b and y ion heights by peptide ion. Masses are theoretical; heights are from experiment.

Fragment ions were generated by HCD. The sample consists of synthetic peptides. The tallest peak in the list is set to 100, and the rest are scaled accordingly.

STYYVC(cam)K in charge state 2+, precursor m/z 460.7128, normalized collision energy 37
147.11 13 y1
189.09 12 b2
307.14 100 y2
406.21 29 y3
569.28 22 y4
732.34 10 y5
833.39 1 y6

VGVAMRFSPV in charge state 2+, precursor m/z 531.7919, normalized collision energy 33
118.09 1 y1
157.10 18 b2
215.14 64 y2
256.17 11 b3
302.17 4 y3
327.20 2 b4
381.21 1 b7²⁺
404.21 1 y7²⁺
424.73 1 b8²⁺
458.24 1 b5
473.25 1 b9²⁺
605.34 9 y5
614.34 7 b6
736.38 35 y6
761.41 5 b7
807.42 100 y7
848.44 41 b8
906.49 24 y8
945.50 2 b9
963.51 81 y9

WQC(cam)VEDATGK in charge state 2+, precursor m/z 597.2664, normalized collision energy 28
147.11 3 y1
204.13 11 y2
305.18 11 y3
315.15 46 b2
360.18 1 y7²⁺
376.22 15 y4
440.20 3 y8²⁺
475.18 10 b3
491.25 12 y5
504.23 8 y9²⁺
574.24 2 b4
620.29 21 y6
703.29 1 b5
719.36 23 y7
818.31 1 b6
879.39 100 y8
889.35 1 b7
1007.45 12 y9
1047.42 1 b9

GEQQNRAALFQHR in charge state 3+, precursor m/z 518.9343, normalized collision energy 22
175.12 5 y1
187.07 24 b2
294.16 15 y4²⁺
312.18 12 y2
315.13 8 b3
350.70 15 y5²⁺
357.17 6 b6²⁺
386.22 3 y6²⁺
392.69 10 b7²⁺
428.21 29 b8²⁺
440.24 21 y3
443.19 3 b4
484.75 22 b9²⁺
499.79 5 y8²⁺
556.81 28 y9²⁺
557.23 1 b5
558.28 10 b10²⁺
587.30 50 y4
620.84 53 y10²⁺
622.31 3 b11²⁺
684.87 100 y11²⁺
690.84 8 b12²⁺
700.39 33 y5
713.33 2 b6
771.43 11 y6
784.37 3 b7
842.46 5 y7
855.41 18 b8
968.49 10 b9
1243.62 1 b11

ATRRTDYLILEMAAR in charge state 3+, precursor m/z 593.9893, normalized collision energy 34
173.09 3 b2
175.12 40 y1
246.16 2 y2
293.67 1 b5²⁺
317.19 5 y3
345.68 1 y6²⁺
351.19 100 b6²⁺
432.72 9 b7²⁺
448.23 16 y4
485.29 1 b4
489.26 14 b8²⁺
545.80 9 b9²⁺
577.28 22 y5
602.35 22 b10²⁺
666.87 24 b11²⁺
690.36 28 y6
701.37 2 b6
732.39 10 b12²⁺
767.91 7 b13²⁺
803.44 15 y7
804.44 4 y13²⁺
916.53 9 y8
1079.59 21 y9

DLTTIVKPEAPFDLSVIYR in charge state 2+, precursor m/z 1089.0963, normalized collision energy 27
175.12 13 y1
330.17 6 b3
431.21 13 b4
544.30 25 b5
643.37 23 b6
750.45 15 y6
767.92 16 y13²⁺
817.45 6 y14²⁺
924.52 7 y16²⁺
1109.60 11 y9
1406.73 100 y12
1534.83 18 y13
1633.89 15 y14

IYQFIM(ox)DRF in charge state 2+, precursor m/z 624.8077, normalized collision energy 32
166.09 3 y1
277.15 30 b2
322.19 22 y2
349.17 7 y5²⁺
405.21 23 b3
422.70 2 y6²⁺
437.21 16 y3
486.73 4 y7²⁺
552.28 4 b4
568.27 2 y8²⁺
584.25 43 y4
697.33 55 y5
844.40 100 y6
972.46 79 y7
1135.52 19 y8

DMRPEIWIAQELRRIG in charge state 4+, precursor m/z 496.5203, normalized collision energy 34
189.12 3 y2
307.71 6 y5²⁺
315.14 2 b5²⁺
345.22 2 y3
403.18 6 b3
436.26 7 y7²⁺
471.78 68 y8²⁺
528.32 100 y9²⁺
579.67 6 y14³⁺
621.36 67 y10²⁺
623.35 2 y15³⁺
629.27 45 b5
677.90 4 y11²⁺
742.36 26 b6
928.43 7 b7

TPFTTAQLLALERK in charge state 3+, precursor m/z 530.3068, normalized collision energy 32
147.11 3 y1
152.11 1 y2²⁺
199.11 12 b2
273.17 4 y4²⁺
303.21 10 y2
308.69 11 y5²⁺
346.18 8 b3
365.23 11 y6²⁺
421.78 4 y7²⁺
432.26 15 y3
447.22 5 b4
485.81 3 y8²⁺
521.32 7 y9²⁺
545.34 38 y4
548.27 4 b5
571.85 13 y10²⁺
616.38 100 y5
619.31 11 b6
622.37 29 y11²⁺
695.91 28 y12²⁺
721.90 1 b13²⁺
729.46 42 y6
744.43 6 y13²⁺
747.37 24 b7
860.45 10 b8
970.60 5 y8
973.54 1 b9
1041.64 3 y9
1044.57 1 b10
1142.69 3 y10
1243.74 1 y11

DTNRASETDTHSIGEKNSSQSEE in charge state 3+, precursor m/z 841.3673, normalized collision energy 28
148.06 22 y1
217.08 39 b2
277.10 12 y2
364.14 27 y3
487.23 5 b4
492.19 8 y4
546.23 5 b10²⁺
558.26 6 b5
579.23 4 y5
614.76 70 b11²⁺
645.30 6 b6
658.28 100 b12²⁺
666.26 4 y6
714.82 41 b13²⁺
716.32 13 y13²⁺
743.33 53 b14²⁺
766.84 64 y14²⁺
774.34 20 b7
807.85 59 b15²⁺
824.36 9 y15²⁺
871.90 26 b16²⁺
874.88 6 y16²⁺
875.39 11 b8
908.40 11 y8
928.92 22 b17²⁺
972.44 26 b18²⁺
990.41 91 b9
1015.95 19 b19²⁺
1037.44 10 y9
1079.98 42 b20²⁺
1091.46 37 b10
1094.46 44 y10
1123.50 19 b21²⁺
1188.02 8 b22²⁺
1207.54 19 y11
1228.52 7 b11
1294.58 20 y12
1428.64 4 b13

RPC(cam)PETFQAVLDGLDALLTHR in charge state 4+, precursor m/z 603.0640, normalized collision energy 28
254.16 23 b2
371.17 22 b6²⁺
498.29 35 y9²⁺
508.73 40 b8²⁺
526.31 30 y4
544.25 37 b9²⁺
555.80 38 y10²⁺
612.34 88 y11²⁺
661.88 41 y12²⁺
697.39 100 y13²⁺
710.43 16 y6
741.33 69 b6
761.42 37 y14²⁺
825.46 27 y7
888.40 36 b7
995.56 18 y9
1110.59 34 y10

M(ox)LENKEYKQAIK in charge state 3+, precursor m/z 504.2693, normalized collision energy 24
147.11 42 y1
230.15 1 y4²⁺
260.20 5 y2
261.13 19 b2
294.20 4 y5²⁺
316.66 1 b5²⁺
331.23 4 y3
375.73 90 y6²⁺
381.18 5 b6²⁺
390.17 10 b3
440.25 7 y7²⁺
459.29 14 y4
462.71 2 b7²⁺
526.76 4 b8²⁺
561.32 29 y9²⁺
587.39 9 y5
590.79 3 b9²⁺
625.84 100 y10²⁺
626.31 7 b10²⁺
632.31 2 b5
682.38 38 y11²⁺
682.85 19 b11²⁺
750.45 9 y6
761.35 24 b6
879.49 3 y7
924.41 6 b7
1007.59 1 y8
1052.51 1 b8